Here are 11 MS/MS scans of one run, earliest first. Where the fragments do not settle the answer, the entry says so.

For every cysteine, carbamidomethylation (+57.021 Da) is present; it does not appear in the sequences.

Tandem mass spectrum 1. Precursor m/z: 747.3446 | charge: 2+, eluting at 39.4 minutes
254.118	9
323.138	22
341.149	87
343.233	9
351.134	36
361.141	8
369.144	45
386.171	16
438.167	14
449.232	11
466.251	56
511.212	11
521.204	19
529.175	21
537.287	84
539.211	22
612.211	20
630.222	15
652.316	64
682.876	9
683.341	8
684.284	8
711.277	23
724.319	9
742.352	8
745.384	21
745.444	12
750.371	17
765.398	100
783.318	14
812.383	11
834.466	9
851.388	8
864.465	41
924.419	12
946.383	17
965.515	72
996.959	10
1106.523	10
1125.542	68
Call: [+42.0106]-YYCTVIDAPGHR
Posterior probability: 0.85
Share of listed intensity explained: 69%
Measured neutral mass: 1492.675 Da
Residues whose order the peaks leave open: Y1-Y2, P9-R12
Labelled peaks: 466.25 (y4) | 537.29 (y5) | 652.32 (y6) | 765.40 (y7) | 864.47 (y8) | 965.52 (y9) | 1125.54 (y10) | 369.14 (b2) | 529.18 (b3) | 630.22 (b4) | 351.13 (b2-H2O) | 612.21 (b4-H2O) | 711.28 (b5-H2O) | 341.15 (a2)

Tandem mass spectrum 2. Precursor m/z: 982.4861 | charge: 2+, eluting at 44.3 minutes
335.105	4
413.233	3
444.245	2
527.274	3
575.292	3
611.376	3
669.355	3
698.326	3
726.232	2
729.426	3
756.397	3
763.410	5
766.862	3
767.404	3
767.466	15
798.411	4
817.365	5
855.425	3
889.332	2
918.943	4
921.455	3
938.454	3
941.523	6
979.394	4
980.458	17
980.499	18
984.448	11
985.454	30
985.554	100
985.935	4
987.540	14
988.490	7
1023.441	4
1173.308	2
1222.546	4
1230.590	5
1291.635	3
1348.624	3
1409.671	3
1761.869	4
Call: MYQTEQELGTEIKPIPS
Posterior probability: 0.60
Measured neutral mass: 1962.958 Da
Labelled peaks: 413.23 (y4) | 941.52 (y9) | 1023.44 (b8) | 1761.87 (b15) | 921.46 (b16-NH3++)

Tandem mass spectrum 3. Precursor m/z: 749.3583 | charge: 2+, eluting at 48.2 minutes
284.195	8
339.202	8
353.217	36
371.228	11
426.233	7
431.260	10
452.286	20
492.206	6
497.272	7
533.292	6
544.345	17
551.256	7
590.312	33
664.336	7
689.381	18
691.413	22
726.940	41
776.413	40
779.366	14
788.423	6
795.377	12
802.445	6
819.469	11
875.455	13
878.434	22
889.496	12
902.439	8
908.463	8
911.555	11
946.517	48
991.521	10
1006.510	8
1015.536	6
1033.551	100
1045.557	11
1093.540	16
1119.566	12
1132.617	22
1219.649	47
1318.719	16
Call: SGPYGQIFRPDNF
Posterior probability: 0.80
Measured neutral mass: 1496.702 Da
Labelled peaks: 492.21 (y4) | 795.38 (y6) | 908.46 (y7) | 1093.54 (y9) | 1006.51 (b9)

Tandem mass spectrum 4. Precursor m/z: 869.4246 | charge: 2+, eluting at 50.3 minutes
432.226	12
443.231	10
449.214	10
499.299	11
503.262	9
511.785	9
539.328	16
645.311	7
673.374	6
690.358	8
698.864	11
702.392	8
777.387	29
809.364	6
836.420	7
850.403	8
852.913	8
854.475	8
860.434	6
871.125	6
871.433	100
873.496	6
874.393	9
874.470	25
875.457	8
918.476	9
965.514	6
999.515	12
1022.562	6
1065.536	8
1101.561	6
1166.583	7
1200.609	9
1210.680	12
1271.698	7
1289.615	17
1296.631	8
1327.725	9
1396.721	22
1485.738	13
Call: PM[+15.9949]VVETFSEYPPLGR
Posterior probability: 0.90
Share of listed intensity explained: 12%
Measured neutral mass: 1736.835 Da
Residues whose order the peaks leave open: P1-V4, S8-E9, P11-R15
Labelled peaks: 539.33 (y5) | 702.39 (y6) | 918.48 (y8) | 1065.54 (y9) | 1166.58 (y10) | 443.23 (b4)

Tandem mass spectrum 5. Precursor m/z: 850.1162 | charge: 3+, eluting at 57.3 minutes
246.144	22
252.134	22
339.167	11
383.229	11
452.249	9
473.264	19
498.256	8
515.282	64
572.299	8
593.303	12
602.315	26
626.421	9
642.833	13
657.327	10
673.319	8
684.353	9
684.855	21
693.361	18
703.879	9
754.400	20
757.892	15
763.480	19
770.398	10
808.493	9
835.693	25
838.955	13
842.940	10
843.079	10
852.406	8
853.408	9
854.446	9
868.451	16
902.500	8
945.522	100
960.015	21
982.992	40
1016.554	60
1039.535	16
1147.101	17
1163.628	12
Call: [+26.0157]-VETGMIKPGM[+15.9949]VVTFAPTGLTTEVK
Posterior probability: 0.25
Competing matches: [+26.0157]-VETGM[+15.9949]IKPGMVVTFAPTGLTTEVK - 0.10
The doubt is over which residue is modified.
Measured neutral mass: 2547.327 Da
Labelled peaks (best match): 945.52 (y9) | 473.26 (y9++) | 1016.55 (y10) | 1163.63 (y11) | 657.33 (b6) | 593.30 (b11++) | 642.83 (b12++) | 693.36 (b13++) | 684.35 (b13-H2O++) | 684.86 (b13-NH3++) | 757.89 (b14-H2O++)

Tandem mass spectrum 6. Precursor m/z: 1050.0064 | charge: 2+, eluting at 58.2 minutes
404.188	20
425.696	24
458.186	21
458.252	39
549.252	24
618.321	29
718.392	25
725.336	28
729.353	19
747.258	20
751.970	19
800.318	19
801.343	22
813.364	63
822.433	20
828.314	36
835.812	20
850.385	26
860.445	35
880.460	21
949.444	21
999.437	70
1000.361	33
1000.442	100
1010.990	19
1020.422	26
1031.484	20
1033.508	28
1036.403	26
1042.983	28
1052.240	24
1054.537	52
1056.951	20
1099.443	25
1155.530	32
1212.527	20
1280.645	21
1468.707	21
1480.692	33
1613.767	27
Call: SIAGGTGSGMGSYLLETLNDR
Posterior probability: 0.90
Share of listed intensity explained: 12%
Measured neutral mass: 2097.998 Da
Residues whose order the peaks leave open: S1-S8, G9-M10, G11-L14, L15-E16, T17-L18, N19-R21
Labelled peaks: 404.19 (y3) | 618.32 (y5) | 860.45 (y7) | 1280.65 (y11) | 1468.71 (y13) | 729.35 (y6-H2O)

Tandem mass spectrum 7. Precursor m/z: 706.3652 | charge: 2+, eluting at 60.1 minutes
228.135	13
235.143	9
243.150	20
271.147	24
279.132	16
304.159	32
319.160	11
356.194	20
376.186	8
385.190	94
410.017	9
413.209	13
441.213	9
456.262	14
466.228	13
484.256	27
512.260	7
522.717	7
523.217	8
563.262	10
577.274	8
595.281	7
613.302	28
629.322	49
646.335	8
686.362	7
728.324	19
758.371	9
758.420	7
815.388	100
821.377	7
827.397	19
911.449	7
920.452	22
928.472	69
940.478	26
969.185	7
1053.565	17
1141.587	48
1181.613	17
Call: [+26.0157]-IMNVLGEPIDER
Posterior probability: 0.85
Share of listed intensity explained: 58%
Measured neutral mass: 1410.716 Da
Residues whose order the peaks leave open: I1-M2, P8-D10, E11-R12
Labelled peaks: 304.16 (y2) | 629.32 (y5) | 758.37 (y6) | 815.39 (y7) | 928.47 (y8) | 1141.59 (y10) | 271.15 (b2) | 385.19 (b3) | 484.26 (b4) | 911.45 (y8-NH3) | 243.15 (a2) | 456.26 (a4)

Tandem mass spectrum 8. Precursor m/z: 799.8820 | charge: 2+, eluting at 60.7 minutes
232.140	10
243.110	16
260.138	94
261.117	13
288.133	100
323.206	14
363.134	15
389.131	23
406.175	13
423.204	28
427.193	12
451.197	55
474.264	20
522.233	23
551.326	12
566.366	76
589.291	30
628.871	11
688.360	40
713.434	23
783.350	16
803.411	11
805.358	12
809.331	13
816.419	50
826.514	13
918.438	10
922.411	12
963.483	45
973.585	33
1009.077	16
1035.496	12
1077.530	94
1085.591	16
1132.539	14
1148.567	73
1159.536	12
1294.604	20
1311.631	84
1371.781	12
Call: [+26.0157]-NFYANFQVDEIGR
Posterior probability: 0.90
Share of listed intensity explained: 65%
Measured neutral mass: 1597.749 Da
Residues whose order the peaks leave open: N1-F2, E10-I11, G12-R13
Labelled peaks: 232.14 (y2) | 474.26 (y4) | 589.29 (y5) | 688.36 (y6) | 816.42 (y7) | 963.48 (y8) | 1077.53 (y9) | 1148.57 (y10) | 1311.63 (y11) | 288.13 (b2) | 451.20 (b3) | 522.23 (b4) | 783.35 (b6) | 1294.60 (y11-NH3) | 260.14 (a2) | 423.20 (a3)

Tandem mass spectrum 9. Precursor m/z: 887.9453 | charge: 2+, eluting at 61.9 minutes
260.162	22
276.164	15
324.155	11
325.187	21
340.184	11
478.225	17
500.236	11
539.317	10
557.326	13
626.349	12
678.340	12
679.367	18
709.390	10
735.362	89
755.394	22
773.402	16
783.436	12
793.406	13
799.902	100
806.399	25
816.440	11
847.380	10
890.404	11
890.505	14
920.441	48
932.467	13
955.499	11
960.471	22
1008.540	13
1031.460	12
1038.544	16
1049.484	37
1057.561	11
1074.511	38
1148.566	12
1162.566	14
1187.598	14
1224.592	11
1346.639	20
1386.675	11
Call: APLESYADIGGLEAQIQ
Posterior probability: 0.85
Share of listed intensity explained: 13%
Measured neutral mass: 1773.876 Da
Residues whose order the peaks leave open: A1-D8, E13-Q15, I16-Q17
Labelled peaks: 260.16 (y2) | 847.38 (b8) | 960.47 (b9) | 1074.51 (b11) | 1187.60 (b12)

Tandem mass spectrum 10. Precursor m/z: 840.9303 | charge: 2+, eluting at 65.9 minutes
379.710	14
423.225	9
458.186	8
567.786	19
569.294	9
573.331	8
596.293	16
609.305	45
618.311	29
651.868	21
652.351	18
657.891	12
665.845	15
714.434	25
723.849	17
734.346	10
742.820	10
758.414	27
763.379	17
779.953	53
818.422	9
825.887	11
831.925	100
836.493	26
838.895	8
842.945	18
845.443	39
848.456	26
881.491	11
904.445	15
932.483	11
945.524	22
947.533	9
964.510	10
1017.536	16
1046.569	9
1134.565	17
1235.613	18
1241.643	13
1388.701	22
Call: [+42.0106]-LHFFM[+15.9949]VGFAPLTSR
Posterior probability: 0.35
Measured neutral mass: 1679.846 Da
Labelled peaks: 573.33 (y5) | 848.46 (y8) | 947.53 (y9) | 1241.64 (y11) | 1388.70 (y12) | 763.38 (y13++) | 734.35 (b5) | 569.29 (b4-H2O) | 831.93 (precursor-H2O++)

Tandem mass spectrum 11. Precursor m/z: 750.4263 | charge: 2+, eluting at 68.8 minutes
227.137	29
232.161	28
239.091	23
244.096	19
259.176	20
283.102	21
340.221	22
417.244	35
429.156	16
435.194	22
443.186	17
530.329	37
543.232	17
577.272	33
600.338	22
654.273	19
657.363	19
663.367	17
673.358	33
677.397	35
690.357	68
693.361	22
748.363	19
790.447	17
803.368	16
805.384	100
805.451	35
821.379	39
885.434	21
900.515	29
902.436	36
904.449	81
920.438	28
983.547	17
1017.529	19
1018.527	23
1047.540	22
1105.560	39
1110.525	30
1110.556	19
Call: [+26.0157]-TVLIM[+15.9949]ELINNVAK
Posterior probability: 0.35
Measured neutral mass: 1498.838 Da
Labelled peaks: 900.52 (y8) | 1047.54 (y9) | 227.14 (b2) | 340.22 (b3) | 600.34 (b5) | 983.55 (y9-CH4SO)

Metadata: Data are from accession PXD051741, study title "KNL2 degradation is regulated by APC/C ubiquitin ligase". Organism of origin: Arabidopsis thaliana. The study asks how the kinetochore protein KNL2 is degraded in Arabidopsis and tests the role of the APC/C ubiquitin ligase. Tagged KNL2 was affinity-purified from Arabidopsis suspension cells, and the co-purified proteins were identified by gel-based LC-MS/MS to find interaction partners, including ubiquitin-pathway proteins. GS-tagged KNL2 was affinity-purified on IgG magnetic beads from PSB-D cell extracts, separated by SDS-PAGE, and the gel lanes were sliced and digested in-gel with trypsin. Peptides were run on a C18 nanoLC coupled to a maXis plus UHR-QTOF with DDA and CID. Experimental condition: extract: IgG bead affinity purification, in-gel tryptic digest. Proteins were proteolysed with trypsin. The instrument used was maXis.